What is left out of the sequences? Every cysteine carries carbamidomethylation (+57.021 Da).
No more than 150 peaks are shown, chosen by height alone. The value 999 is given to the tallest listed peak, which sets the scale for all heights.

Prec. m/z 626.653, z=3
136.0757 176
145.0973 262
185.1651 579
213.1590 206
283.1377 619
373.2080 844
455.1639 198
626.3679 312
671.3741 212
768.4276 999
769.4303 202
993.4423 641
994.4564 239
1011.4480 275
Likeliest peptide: LVVEHCDASVPGQIPEK (90%)
Mods: only the fixed ones; Molecular formula: C81H132N22O27S; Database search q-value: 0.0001; Precursor neutral mass: 1876.937 Da; Order not fixed by the main ion series: L1-V2, V3-S9, G12-I14, P15-K17
Annotated peaks:
| m/z | ion |
|---|---|
| 373.21 | y3 |
| 671.37 | y6 |
| 768.43 | y7 |
| 213.16 | b2 |
| 1011.45 | b9 |
| 993.44 | b9-H2O |
| 185.17 | a2 |
| 283.14 | PGQ internal |
| 769.43 | y7+i |

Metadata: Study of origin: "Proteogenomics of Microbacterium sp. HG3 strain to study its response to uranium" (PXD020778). Derived from Microbacterium sp. For digestion, trypsin was used. Which instrument? Q Exactive HF.